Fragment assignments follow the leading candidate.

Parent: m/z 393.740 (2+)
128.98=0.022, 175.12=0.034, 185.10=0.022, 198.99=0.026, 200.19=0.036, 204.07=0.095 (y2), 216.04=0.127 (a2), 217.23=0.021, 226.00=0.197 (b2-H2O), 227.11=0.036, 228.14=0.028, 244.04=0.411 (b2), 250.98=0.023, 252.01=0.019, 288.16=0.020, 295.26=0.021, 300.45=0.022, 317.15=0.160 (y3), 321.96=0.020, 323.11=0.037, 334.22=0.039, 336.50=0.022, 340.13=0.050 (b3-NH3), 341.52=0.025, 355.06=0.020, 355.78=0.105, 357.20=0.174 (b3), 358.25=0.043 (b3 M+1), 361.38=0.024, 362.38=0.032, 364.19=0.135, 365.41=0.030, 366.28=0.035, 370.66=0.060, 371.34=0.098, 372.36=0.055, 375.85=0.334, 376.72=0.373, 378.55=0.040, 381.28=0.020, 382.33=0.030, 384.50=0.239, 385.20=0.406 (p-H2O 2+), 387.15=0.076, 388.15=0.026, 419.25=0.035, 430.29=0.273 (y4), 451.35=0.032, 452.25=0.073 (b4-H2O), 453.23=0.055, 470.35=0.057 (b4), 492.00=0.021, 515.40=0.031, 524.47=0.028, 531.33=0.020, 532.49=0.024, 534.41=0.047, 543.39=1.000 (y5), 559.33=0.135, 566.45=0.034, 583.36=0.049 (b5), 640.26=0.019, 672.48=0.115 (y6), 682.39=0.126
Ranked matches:
1) NELLLGK: secure
PTMs: none | Theoretical neutral mass: 785.4647 Da | Explained intensity: 53% | Cleavages seen: 5 of 6 | Protein's organism: Bacillus subtilis | Order not fixed by the main ion series: G6-K7

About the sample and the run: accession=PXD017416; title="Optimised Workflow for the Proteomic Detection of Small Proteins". Sample species: Bacillus subtilis subsp. subtilis str. 168. Experimental condition: strain: 168 trp+; material: cells; extract: trypsin digest; method: LTQ Orbitrap Elite, CID. Proteolysis: trypsin. Note that fragmentation was by CID. Low-resolution MS/MS; allow 0.5 m/z on fragment masses.